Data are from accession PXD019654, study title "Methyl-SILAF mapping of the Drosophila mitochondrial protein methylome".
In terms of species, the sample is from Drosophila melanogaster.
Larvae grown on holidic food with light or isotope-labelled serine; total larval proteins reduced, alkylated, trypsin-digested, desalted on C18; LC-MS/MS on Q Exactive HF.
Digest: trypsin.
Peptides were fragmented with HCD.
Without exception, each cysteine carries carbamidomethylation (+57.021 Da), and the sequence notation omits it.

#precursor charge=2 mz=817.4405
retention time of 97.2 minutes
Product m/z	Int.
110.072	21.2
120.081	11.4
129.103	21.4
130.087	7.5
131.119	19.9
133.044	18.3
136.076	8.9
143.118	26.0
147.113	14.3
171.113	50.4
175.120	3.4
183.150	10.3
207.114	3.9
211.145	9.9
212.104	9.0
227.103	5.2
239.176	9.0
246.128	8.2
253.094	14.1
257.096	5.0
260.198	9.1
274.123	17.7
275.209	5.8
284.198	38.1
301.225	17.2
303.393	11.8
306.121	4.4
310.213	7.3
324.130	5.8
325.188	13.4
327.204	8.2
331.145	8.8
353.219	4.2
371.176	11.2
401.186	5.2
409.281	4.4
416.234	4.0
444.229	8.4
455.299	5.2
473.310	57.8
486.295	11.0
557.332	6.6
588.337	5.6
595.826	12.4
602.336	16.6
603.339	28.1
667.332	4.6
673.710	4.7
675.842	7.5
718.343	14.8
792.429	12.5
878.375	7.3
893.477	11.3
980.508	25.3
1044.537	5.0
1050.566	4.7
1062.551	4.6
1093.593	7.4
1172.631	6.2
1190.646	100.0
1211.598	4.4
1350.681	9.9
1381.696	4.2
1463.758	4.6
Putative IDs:
1. AVLCPLSTGFDPTKK (99%)
Formula: C73H120N18O22S | Theoretical neutral mass: 1632.8545 Da | Mass error: +7.3 ppm | Intensity explained: 64% | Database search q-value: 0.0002 | Observed mass: 1632.866 Da | Order taken from the database: A1-V2, G9-F10, P12-T13
Ion assignments: 1190.65 y11, 473.31 y4, 171.11 b2, 284.20 b3, 143.12 a2, 980.51 y9, 129.10 y1-18, 133.04 imm(C(cam)), 274.12 int. LC, 147.11 y1, 792.43 y7, 595.83 y11^2, 120.08 imm(F), 893.48 y8, 371.18 int. LCP, 183.15 int. PL-28, 1350.68 y12, 211.15 int. PL, 444.23 b4, 327.20 int. PTK, 246.13 int. LC-28, 675.84 y12^2, 130.09 y1-17, 1093.59 y10, 1172.63 y11-18, 275.21 y2, 588.34 y5, 455.30 y4-18, 667.33 y12-17^2, 1463.76 y13, 416.23 a4